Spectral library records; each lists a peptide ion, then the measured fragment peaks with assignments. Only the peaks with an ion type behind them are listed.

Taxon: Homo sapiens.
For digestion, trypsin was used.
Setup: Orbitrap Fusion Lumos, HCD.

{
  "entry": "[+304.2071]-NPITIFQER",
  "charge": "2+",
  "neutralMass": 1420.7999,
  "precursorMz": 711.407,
  "masses": [120.081, 175.119, 287.134, 294.181, 304.162, 305.214, 312.191, 391.262, 405.176, 415.193, 419.257, 425.276, 432.219, 516.310, 562.262, 579.288, 601.400, 629.394, 692.373, 700.403, 702.404, 702.895, 730.442, 793.420, 825.515, 843.526, 906.504, 986.532, 990.594, 1003.557],
  "heights": [133, 298, 48, 54, 30, 138, 65, 128, 27, 42, 657, 29, 32, 40, 55, 85, 51, 139, 56, 24, 38, 156, 195, 126, 59, 153, 37, 74, 94, 999],
  "annotation": ["immonium F", "y(1)", "y(2)-NH3", "internal-PIT-H2O", "y(2)", "whole tag", "internal-PIT", "a(1)", "internal-FQE", "y(3)-NH3", "b(1)", "internal-PITI", "y(3)", "b(2)", "y(4)-NH3", "y(4)", "a(3)", "b(3)", "y(5)", "internal-PITIFQ", "precursor-H2O 2+", "precursor-NH3 2+", "b(4)", "y(6)", "b(5)-H2O", "b(5)", "y(7)", "y(8)-NH3", "b(6)", "y(8)"]
}
Confidence: 99%

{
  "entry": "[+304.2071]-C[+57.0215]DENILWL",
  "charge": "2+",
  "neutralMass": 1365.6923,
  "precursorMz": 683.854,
  "masses": [159.092, 300.171, 318.182, 465.247, 580.274, 709.317, 795.363, 796.362, 823.358, 908.445, 909.451, 936.442, 1049.529],
  "heights": [999, 74, 162, 167, 197, 207, 84, 85, 973, 158, 178, 530, 156],
  "annotation": ["immonium W", "y(2)-H2O", "y(2)", "b(1)", "b(2)", "b(3)", "a(4)", "a(4) 13C", "b(4)", "a(5)", "a(5) 13C", "b(5)", "b(6)"]
}
Confidence: 99%

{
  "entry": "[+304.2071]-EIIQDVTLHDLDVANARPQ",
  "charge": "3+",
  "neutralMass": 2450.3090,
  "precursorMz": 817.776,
  "masses": [110.071, 223.155, 244.093, 244.129, 251.150, 253.093, 298.139, 305.214, 316.150, 357.177, 366.177, 400.230, 434.257, 467.225, 471.267, 481.204, 519.347, 547.341, 585.310, 609.802, 618.310, 656.347, 660.425, 674.852, 675.353, 677.388, 677.891, 725.376, 734.902, 735.404, 755.415, 774.912, 788.484, 791.443, 791.946, 812.107, 848.958, 849.459, 853.418, 870.442, 898.496, 903.511, 966.504, 974.586, 983.526, 1002.579, 1081.530, 1085.616, 1098.552, 1103.626, 1198.698, 1216.710, 1218.592, 1235.612, 1236.615, 1348.696, 1349.699, 1432.724, 1449.743, 1548.809, 1549.812, 1663.838, 1664.840, 1791.895, 1792.897],
  "heights": [464, 36, 151, 226, 68, 221, 91, 38, 49, 76, 93, 39, 245, 48, 85, 90, 37, 512, 130, 46, 302, 325, 546, 44, 44, 50, 66, 44, 280, 291, 541, 31, 251, 39, 62, 123, 173, 235, 37, 412, 33, 783, 31, 31, 609, 279, 68, 244, 999, 347, 156, 139, 52, 597, 638, 182, 202, 41, 206, 51, 73, 59, 84, 31, 62],
  "annotation": ["immonium H", "internal-LH-CO", "internal-QD", "y(2)", "internal-LH", "internal-HD", "internal-DVT-H2O", "whole tag", "internal-DVT", "internal-IQD", "internal-LHD", "y(3)", "b(1)", "internal-TLHD", "y(4)", "internal-HDLD", "a(2)", "b(2)", "y(5)", "y(11)-NH3 2+", "y(11) 2+", "y(6)", "b(3)", "y(12) 2+", "y(12) 2+ 13C", "b(9) 2+", "b(9) 2+ 13C", "y(13) 2+", "b(10) 2+", "b(10) 2+ 13C", "y(7)", "y(14) 2+", "b(4)", "b(11) 2+", "b(11) 2+ 13C", "precursor-NH3 3+", "b(12) 2+", "b(12) 2+ 13C", "y(8)-NH3", "y(8)", "b(13) 2+", "b(5)", "y(9)-NH3", "a(6)", "y(9)", "b(6)", "y(10)-NH3", "b(7)-H2O", "y(10)", "b(7)", "b(8)-H2O", "b(8)", "y(11)-NH3", "y(11)", "y(11) 13C", "y(12)", "y(12) 13C", "y(13)-NH3", "y(13)", "y(14)", "y(14) 13C", "y(15)", "y(15) 13C", "y(16)", "y(16) 13C"]
}
Confidence: 99%

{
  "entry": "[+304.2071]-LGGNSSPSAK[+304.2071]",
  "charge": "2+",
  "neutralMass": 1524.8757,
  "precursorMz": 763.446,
  "masses": [305.215, 390.304, 418.299, 451.321, 475.321, 522.358, 532.342, 609.390, 618.390, 646.385, 705.422, 706.442, 733.417, 792.454, 793.470, 802.439, 820.449, 880.506, 976.538, 994.551, 1004.535, 1047.577, 1051.570, 1075.571, 1108.592],
  "heights": [382, 256, 718, 517, 177, 208, 104, 85, 47, 199, 72, 999, 274, 118, 250, 138, 502, 184, 33, 67, 100, 35, 74, 121, 236],
  "annotation": ["whole tag", "a(1)", "b(1)", "y(1)", "b(2)", "y(2)", "b(3)", "y(3)", "a(4)", "b(4)", "a(5)", "y(4)", "b(5)", "a(6)", "y(5)", "b(6)-H2O", "b(6)", "y(6)", "y(7)-H2O", "y(7)", "b(8)", "a(9)", "y(8)", "b(9)", "y(9)"]
}
Confidence: 99%